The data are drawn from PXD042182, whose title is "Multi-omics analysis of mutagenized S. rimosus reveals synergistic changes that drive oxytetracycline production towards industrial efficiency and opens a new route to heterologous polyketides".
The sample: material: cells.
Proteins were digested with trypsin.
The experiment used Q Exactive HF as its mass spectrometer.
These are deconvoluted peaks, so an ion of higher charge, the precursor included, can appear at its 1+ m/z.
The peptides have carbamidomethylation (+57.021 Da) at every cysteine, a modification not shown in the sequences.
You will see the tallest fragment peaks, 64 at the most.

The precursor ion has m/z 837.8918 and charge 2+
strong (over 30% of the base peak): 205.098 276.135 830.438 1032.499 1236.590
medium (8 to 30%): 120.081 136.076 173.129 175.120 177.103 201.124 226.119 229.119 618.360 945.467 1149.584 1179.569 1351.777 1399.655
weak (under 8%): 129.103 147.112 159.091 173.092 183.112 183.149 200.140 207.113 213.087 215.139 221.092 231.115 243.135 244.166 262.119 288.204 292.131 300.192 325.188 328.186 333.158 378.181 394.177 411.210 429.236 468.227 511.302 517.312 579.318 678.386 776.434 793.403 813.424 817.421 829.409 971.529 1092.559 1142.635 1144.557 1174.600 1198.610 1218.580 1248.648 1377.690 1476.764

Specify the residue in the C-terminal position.
R = arginine.

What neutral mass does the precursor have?
1673.769 Da, found by subtracting 1.00728 from the m/z and multiplying the difference by 2.

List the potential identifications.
{"GFAYGFSDPDTGATLR": "very high, 99%"}

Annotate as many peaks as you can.
immonium F: 120.081
immonium Y: 136.076
internal AT: 173.092
y(1): 175.120
a(2): 177.103
b(2): 205.098
internal DP: 213.087
internal TL: 215.139
internal YG: 221.092
b(3): 276.135
y(2): 288.204
internal AYG: 292.131
y(5): 517.312
y(6): 618.360
y(8): 830.438
y(9): 945.467
y(10): 1032.499
y(11): 1179.569
y(12)-H2O: 1218.580
y(12): 1236.590
y(13): 1399.655

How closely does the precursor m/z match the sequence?
Calc. m/z 837.8916, error +0.3 ppm.